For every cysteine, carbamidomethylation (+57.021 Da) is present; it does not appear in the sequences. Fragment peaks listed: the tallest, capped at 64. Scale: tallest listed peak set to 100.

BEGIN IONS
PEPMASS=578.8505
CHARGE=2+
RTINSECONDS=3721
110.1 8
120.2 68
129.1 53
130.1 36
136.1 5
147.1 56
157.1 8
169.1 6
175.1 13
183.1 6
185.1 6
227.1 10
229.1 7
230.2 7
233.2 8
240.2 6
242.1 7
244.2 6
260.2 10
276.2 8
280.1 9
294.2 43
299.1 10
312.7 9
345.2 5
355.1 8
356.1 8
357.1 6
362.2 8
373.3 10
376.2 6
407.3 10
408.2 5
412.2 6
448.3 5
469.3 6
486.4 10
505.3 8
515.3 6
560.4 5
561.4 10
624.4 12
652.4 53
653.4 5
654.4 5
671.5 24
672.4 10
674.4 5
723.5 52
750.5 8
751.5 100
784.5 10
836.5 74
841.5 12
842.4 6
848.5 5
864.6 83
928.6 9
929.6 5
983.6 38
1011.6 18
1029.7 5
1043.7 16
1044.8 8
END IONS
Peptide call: KVSPTEAALLK
Conf.: probable, 90%
Other possibilities: -
Chemical formula: C52H93N13O16
Theoretical neutral mass: 1155.6863 Da
Error: +0.1 ppm
Backbone bonds with an ion: 5 of 10
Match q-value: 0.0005
Source protein: Uncharacterized protein CXorf58 homolog (A0A5F8MPE6)
Protein's organism: Mus musculus
Peak identities:
147.1 → y1+
129.1 → y1-H2O+
1011.6 → y10-NH3+
624.4 → b6-H2O+
260.2 → y2+
784.5 → b8+
373.3 → y3+
242.1 → y2-H2O+
515.3 → y5+
412.2 → b4+

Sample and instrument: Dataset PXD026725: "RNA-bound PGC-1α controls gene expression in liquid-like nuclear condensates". Derived from Mus musculus. Cleavage enzyme: trypsin. Fragment m/z values are accurate only to about 0.5.